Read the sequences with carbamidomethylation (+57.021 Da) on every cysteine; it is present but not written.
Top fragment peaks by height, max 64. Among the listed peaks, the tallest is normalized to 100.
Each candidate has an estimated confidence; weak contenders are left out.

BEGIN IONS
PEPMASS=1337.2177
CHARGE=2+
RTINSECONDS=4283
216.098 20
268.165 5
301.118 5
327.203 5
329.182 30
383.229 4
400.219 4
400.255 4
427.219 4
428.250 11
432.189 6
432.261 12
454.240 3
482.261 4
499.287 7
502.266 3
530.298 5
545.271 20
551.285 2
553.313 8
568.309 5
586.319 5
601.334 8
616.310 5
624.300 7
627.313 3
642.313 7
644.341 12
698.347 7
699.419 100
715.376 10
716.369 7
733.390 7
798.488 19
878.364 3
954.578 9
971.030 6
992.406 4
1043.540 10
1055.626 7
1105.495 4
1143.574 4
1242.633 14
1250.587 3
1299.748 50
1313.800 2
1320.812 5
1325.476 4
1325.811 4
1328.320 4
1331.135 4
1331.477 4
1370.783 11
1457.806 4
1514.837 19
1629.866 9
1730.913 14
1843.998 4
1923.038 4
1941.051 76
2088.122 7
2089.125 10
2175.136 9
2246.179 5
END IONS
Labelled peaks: 432.261 (y3) | 699.419 (y6) | 798.488 (y7) | 954.578 (y9) | 1055.626 (y10) | 1299.748 (y12) | 1370.783 (y13) | 1457.806 (y14) | 1514.837 (y15) | 1629.866 (y16) | 1730.913 (y17) | 1843.998 (y18) | 1941.051 (y19) | 971.030 (y19(2+)) | 2088.122 (y20) | 2175.136 (y21) | 2246.179 (y22) | 216.098 (b2) | 329.182 (b3) | 428.250 (b4) | 499.287 (b5) | 586.319 (b6) | 733.390 (b7) | 1923.038 (y19-H2O) | 482.261 (b5-NH3) | 568.309 (b6-H2O) | 715.376 (b7-H2O) | 400.255 (a4) | 268.165 (internal PGL) | 327.203 (internal NLV) | 427.219 (internal PITD) | 502.266 (internal PFTGV) | 553.313 (internal PGLWV) | 601.334 (internal PFTGVV) | 2089.125 (y20 13C)
Peptide candidates:
1. TNLVASFPITDGSAPFTGVVPGLWVK: 99%
Formula: C126H193N29O35; Precursor error: -0.2 ppm; Matched intensity: 75%; Backbone bonds with an ion: 18 of 25; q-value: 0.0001; Protein: Sll1268 protein (sll1268, P73549); Position in protein: 206-231

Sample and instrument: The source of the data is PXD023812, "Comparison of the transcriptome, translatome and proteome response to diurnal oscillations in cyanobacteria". The sample is from Synechocystis sp. PCC 6803 substr. GT-I. Cleaved with trypsin. The spectra come from Q Exactive HF, and fragmentation was by HCD.